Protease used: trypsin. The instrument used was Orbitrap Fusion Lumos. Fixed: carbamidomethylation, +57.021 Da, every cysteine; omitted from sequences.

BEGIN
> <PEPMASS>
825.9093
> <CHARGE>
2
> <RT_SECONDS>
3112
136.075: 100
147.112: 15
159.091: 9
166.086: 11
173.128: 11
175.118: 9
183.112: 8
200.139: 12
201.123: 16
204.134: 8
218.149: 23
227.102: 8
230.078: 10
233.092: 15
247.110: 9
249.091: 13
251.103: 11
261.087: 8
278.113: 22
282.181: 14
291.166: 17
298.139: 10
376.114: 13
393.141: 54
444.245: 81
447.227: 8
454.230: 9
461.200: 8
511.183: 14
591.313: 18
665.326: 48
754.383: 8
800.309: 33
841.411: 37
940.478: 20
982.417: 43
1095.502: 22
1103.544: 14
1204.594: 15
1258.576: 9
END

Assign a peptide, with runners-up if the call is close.
* LSVM[+15.9949]TYVSYFPEAK	99%

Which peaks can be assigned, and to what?
136.075 imm Y
147.112 y1
173.128 a2
183.112 b2-H2O
200.139 y2-H2O
201.123 b2
218.149 y2
227.102 internal-PE
233.092 internal-SY-H2O
247.110 internal-VM[+15.9949]
249.091 internal-M[+15.9949]T
251.103 internal-SY
282.181 b3-H2O
298.139 internal-PEA
444.245 y4
447.227 b4
591.313 y5
754.383 y6
841.411 y7
940.478 y8
1103.544 y9
1204.594 y10

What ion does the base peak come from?
The m/z 136.075 peak is imm Y, meaning the immonium ion of tyrosine.

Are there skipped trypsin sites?
None present.